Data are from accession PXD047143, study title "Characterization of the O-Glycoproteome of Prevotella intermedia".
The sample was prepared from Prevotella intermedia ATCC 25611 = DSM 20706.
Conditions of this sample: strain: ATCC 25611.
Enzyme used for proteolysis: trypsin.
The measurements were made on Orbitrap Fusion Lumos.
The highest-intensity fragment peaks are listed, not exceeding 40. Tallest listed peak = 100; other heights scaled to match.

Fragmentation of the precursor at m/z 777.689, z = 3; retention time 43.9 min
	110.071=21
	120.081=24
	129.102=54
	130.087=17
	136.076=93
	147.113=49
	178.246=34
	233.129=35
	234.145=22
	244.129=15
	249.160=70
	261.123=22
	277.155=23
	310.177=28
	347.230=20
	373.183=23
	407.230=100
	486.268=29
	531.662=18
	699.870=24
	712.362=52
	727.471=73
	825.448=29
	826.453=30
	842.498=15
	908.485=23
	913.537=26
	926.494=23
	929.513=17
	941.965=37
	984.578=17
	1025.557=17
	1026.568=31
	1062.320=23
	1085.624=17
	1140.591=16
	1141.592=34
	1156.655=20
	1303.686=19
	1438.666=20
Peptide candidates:
#1 EM(ox)NAYQQQLATAADPALVISK, carrying an iron(III) ion in place of three protons (+52.911 Da) at an undetermined site	90%
Observed mass: 2330.045 Da
Identified fragments: [(147.113, "y1"), (234.145, "y2"), (347.230, "y3"), (727.471, "y7"), (842.498, "y8"), (913.537, "y9"), (984.578, "y10"), (1085.624, "y11"), (1156.655, "y12"), (1062.320, "b8"), (129.102, "y1-18"), (130.087, "y1-17"), (244.129, "int. ATA"), (136.076, "immonium Y")]